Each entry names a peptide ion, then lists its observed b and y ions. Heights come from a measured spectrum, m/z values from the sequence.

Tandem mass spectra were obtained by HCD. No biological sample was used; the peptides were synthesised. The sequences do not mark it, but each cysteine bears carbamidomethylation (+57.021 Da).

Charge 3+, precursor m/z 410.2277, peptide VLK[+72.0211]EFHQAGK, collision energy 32
<peaks>
    138.089  0.2% (y3²⁺)
    147.113  19.6% (y1)
    204.134  22.9% (y2)
    213.160  17.4% (b2)
    270.648  4.2% (y5²⁺)
    275.171  20.1% (y3)
    344.182  9.0% (y6²⁺)
    403.230  13.2% (y4)
    408.704  3.7% (y7²⁺)
    413.276  4.2% (b3)
    508.762  100.0% (y8²⁺)
    513.274  0.3% (b8²⁺)
    540.289  15.1% (y5)
    542.318  1.5% (b4)
    565.304  56.2% (y9²⁺)
    687.357  24.1% (y6)
    816.400  29.5% (y7)
    826.446  0.3% (b6)
    1016.516  4.1% (y8)
</peaks>

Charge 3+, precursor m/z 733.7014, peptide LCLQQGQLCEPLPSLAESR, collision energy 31
<peaks>
    175.119  12.7% (y1)
    262.151  11.1% (y2)
    274.122  19.9% (b2)
    288.161  0.6% (y5²⁺)
    380.203  35.4% (y7²⁺)
    387.206  7.4% (b3)
    391.194  1.3% (y3)
    436.745  0.6% (y8²⁺)
    462.231  10.1% (y4)
    485.272  4.5% (y9²⁺)
    515.265  11.1% (b4)
    575.315  6.9% (y5)
    643.323  11.6% (b5)
    662.347  14.1% (y6)
    700.345  3.6% (b6)
    759.400  100.0% (y7)
    828.403  18.2% (b7)
    872.484  5.4% (y8)
    906.949  1.4% (y16²⁺)
    941.487  11.2% (b8)
    963.491  2.1% (y17²⁺)
    969.536  64.1% (y9)
    1043.506  0.7% (y18²⁺)
    1098.579  8.7% (y10)
    1101.518  1.4% (b9)
    1230.561  5.4% (b10)
    1258.610  8.5% (y11)
    1371.694  0.8% (y12)
    1440.697  2.2% (b12)
</peaks>

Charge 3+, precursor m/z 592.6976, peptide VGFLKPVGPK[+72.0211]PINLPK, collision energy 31
<peaks>
    147.113  43.6% (y1)
    157.097  39.0% (b2)
    244.166  82.8% (y2)
    304.166  43.4% (b3)
    341.218  8.6% (y6²⁺)
    357.250  4.5% (y3)
    417.250  46.0% (b4)
    441.276  4.2% (y7²⁺)
    471.293  10.0% (y4)
    489.803  11.8% (y8²⁺)
    518.313  4.8% (y9²⁺)
    548.332  2.8% (b10²⁺)
    584.377  3.9% (y5)
    616.374  20.4% (y11²⁺)
    680.422  36.9% (y12²⁺)
    681.429  100.0% (y6)
    710.422  1.8% (b13²⁺)
    736.964  13.1% (y13²⁺)
    741.466  5.3% (b7)
    798.487  30.8% (b8)
    815.490  0.8% (b15²⁺)
    839.009  33.9% (y15²⁺)
    881.545  3.3% (y7)
    895.540  1.2% (b9)
    978.598  3.6% (y8)
    1035.620  7.2% (y9)
    1095.656  5.3% (b10)
    1231.741  24.7% (y11)
</peaks>

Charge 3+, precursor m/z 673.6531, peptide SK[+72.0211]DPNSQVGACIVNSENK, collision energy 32
<peaks>
    147.113  19.6% (y1)
    239.119  1.4% (y4²⁺)
    261.156  37.2% (y2)
    288.155  35.3% (b2)
    307.643  9.4% (b5²⁺)
    351.159  51.4% (b6²⁺)
    390.198  8.3% (y3)
    403.182  86.2% (b3)
    415.188  22.0% (b7²⁺)
    464.722  26.2% (b8²⁺)
    477.230  39.2% (y4)
    493.233  7.0% (b9²⁺)
    500.235  10.0% (b4)
    528.751  9.9% (b10²⁺)
    546.261  1.0% (y10²⁺)
    591.273  85.8% (y5)
    595.795  5.2% (y11²⁺)
    614.278  37.3% (b5)
    659.825  10.9% (y12²⁺)
    690.342  100.0% (y6)
    701.310  20.2% (b6)
    803.426  58.3% (y7)
    829.369  62.4% (b7)
    879.902  1.3% (b16²⁺)
    928.437  25.0% (b8)
    936.923  2.2% (b17²⁺)
    966.460  1.1% (y17²⁺)
    985.458  9.8% (b9)
    1056.496  14.8% (b10)
    1091.515  26.5% (y10)
</peaks>

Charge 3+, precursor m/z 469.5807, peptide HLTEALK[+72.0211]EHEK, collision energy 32
<peaks>
    147.113  68.3% (y1)
    207.111  4.8% (y3²⁺)
    251.150  86.2% (b2)
    271.632  2.7% (y4²⁺)
    352.198  12.5% (b3)
    371.690  18.7% (y5²⁺)
    413.214  49.6% (y3)
    463.751  11.8% (y7²⁺)
    481.241  49.4% (b4)
    528.272  13.6% (y8²⁺)
    542.257  46.8% (y4)
    552.278  100.0% (b5)
    566.293  22.4% (b9²⁺)
    578.796  14.1% (y9²⁺)
    630.815  5.3% (b10²⁺)
    635.338  8.3% (y10²⁺)
    665.362  22.4% (b6)
    742.373  87.5% (y5)
    855.457  33.9% (y6)
    865.478  6.9% (b7)
    926.494  16.8% (y7)
    994.520  2.2% (b8)
    1055.537  5.7% (y8)
    1156.584  1.2% (y9)
</peaks>

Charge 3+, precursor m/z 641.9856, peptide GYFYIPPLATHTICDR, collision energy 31
<peaks>
    175.119  26.5% (y1)
    221.092  7.9% (b2)
    290.146  3.6% (y2)
    368.160  24.4% (b3)
    401.187  4.6% (y6²⁺)
    451.711  0.6% (y7²⁺)
    531.224  2.1% (b4)
    543.772  0.9% (y9²⁺)
    592.298  28.9% (y10²⁺)
    640.824  100.0% (y11²⁺)
    644.308  0.4% (b5)
    664.308  5.2% (y5)
    681.348  1.3% (b12²⁺)
    697.366  2.0% (y12²⁺)
    801.367  4.9% (y6)
    817.905  1.1% (b14²⁺)
    838.413  0.8% (b7)
    852.432  1.4% (y14²⁺)
    902.415  11.7% (y7)
    951.497  0.5% (b8)
    973.452  3.5% (y8)
    1022.535  1.6% (b9)
    1086.536  3.4% (y9)
    1183.589  13.4% (y10)
    1280.642  6.3% (y11)
</peaks>

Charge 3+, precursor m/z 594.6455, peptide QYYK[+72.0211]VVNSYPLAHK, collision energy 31
<peaks>
    147.113  38.7% (y1)
    178.108  8.4% (y3²⁺)
    283.176  14.8% (y5²⁺)
    284.172  29.2% (y2)
    292.129  12.8% (b2)
    355.209  24.1% (y3)
    377.692  3.3% (b5²⁺)
    427.226  2.0% (b6²⁺)
    455.193  11.6% (b3)
    465.246  1.9% (y8²⁺)
    468.293  7.1% (y4)
    514.780  2.5% (y9²⁺)
    527.764  2.5% (b8²⁺)
    565.346  100.0% (y5)
    609.295  1.7% (b9²⁺)
    655.309  17.9% (b4)
    664.372  9.3% (y11²⁺)
    728.409  18.9% (y6)
    745.904  1.7% (y12²⁺)
    754.377  10.9% (b5)
    815.441  11.1% (y7)
    827.435  1.8% (y13²⁺)
    853.445  5.4% (b6)
    929.484  28.6% (y8)
    1028.552  11.1% (y9)
    1127.621  1.8% (y10)
    1217.584  1.5% (b9)
</peaks>

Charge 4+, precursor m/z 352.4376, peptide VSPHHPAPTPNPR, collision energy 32
<peaks>
    136.589  5.6% (y2²⁺)
    175.119  30.8% (y1)
    187.108  25.1% (b2)
    219.115  0.3% (b6³⁺)
    242.137  10.7% (y4²⁺)
    272.172  100.0% (y2)
    279.643  5.9% (b5²⁺)
    284.160  1.9% (b3)
    329.510  0.5% (y9³⁺)
    341.188  9.3% (y6²⁺)
    363.688  22.9% (b7²⁺)
    386.215  28.3% (y3)
    407.548  0.6% (y11³⁺)
    412.214  10.8% (b8²⁺)
    421.219  1.6% (b4)
    462.738  45.0% (b9²⁺)
    483.267  28.7% (y4)
    511.264  4.3% (b10²⁺)
    558.278  10.2% (b5)
    562.291  0.4% (y10²⁺)
    568.286  6.9% (b11²⁺)
    584.315  1.9% (y5)
    681.368  5.8% (y6)
    726.368  19.7% (b7)
    849.458  0.5% (y8)
    924.469  0.3% (b9)
</peaks>

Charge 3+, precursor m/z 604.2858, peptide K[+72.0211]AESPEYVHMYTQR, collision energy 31
<peaks>
    175.119  100.0% (y1)
    272.160  45.5% (b2)
    293.148  0.4% (b5²⁺)
    303.178  43.0% (y2)
    401.203  34.6% (b3)
    404.225  11.4% (y3)
    418.198  41.3% (y6²⁺)
    467.732  3.7% (y7²⁺)
    488.235  13.5% (b4)
    549.263  28.4% (y8²⁺)
    557.264  7.1% (b9²⁺)
    567.289  35.9% (y4)
    662.311  66.8% (y10²⁺)
    698.329  51.5% (y5)
    704.316  0.7% (b11²⁺)
    705.827  42.7% (y11²⁺)
    714.330  5.7% (b6)
    754.840  1.6% (b12²⁺)
    770.348  43.6% (y12²⁺)
    805.867  23.8% (y13²⁺)
    835.388  75.0% (y6)
    934.456  42.6% (y7)
    976.462  5.6% (b8)
    1097.520  14.7% (y8)
    1226.562  11.7% (y9)
    1323.615  8.6% (y10)
    1410.647  1.3% (y11)
</peaks>

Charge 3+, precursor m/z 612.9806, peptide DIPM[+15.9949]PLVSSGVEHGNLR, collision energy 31
<peaks>
    175.119  46.5% (y1)
    229.118  23.3% (b2)
    288.203  25.9% (y2)
    298.667  3.2% (y5²⁺)
    326.171  4.0% (b3)
    363.188  10.5% (y6²⁺)
    441.233  6.5% (y8²⁺)
    459.267  11.7% (y4)
    484.749  7.6% (y9²⁺)
    528.265  20.5% (y10²⁺)
    570.259  2.4% (b5)
    577.799  14.6% (y11²⁺)
    596.326  32.7% (y5)
    634.341  24.7% (y12²⁺)
    682.868  100.0% (y13²⁺)
    725.369  21.2% (y6)
    756.385  12.2% (y14²⁺)
    775.369  4.1% (b15²⁺)
    804.912  13.9% (y15²⁺)
    869.444  2.8% (b8)
    881.459  5.8% (y8)
    968.491  7.9% (y9)
    1013.497  4.7% (b10)
    1055.523  31.4% (y10)
    1154.591  10.6% (y11)
    1267.675  0.7% (y12)
    1364.728  10.0% (y13)
</peaks>

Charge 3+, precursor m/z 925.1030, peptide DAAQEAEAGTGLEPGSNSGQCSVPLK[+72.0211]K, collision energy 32
<peaks>
    147.113  17.6% (y1)
    187.071  14.1% (b2)
    258.108  15.4% (b3)
    347.229  21.3% (y2)
    386.167  6.8% (b4)
    460.313  4.0% (y3)
    515.210  5.6% (b5)
    557.366  100.0% (y4)
    586.247  6.2% (b6)
    656.434  7.2% (y5)
    715.289  9.3% (b7)
    717.356  0.9% (y13²⁺)
    743.466  5.2% (y6)
    786.326  6.2% (b8)
    830.404  1.9% (y15²⁺)
    843.348  1.5% (b9)
    886.946  1.2% (y16²⁺)
    903.497  0.2% (y7)
    944.396  5.8% (b10)
    1001.417  2.4% (b11)
    1030.010  0.1% (y20²⁺)
    1088.577  1.0% (y9)
    1114.501  3.2% (b12)
    1130.050  0.1% (y22²⁺)
    1243.544  2.5% (b13)
    1659.801  0.1% (y15)
</peaks>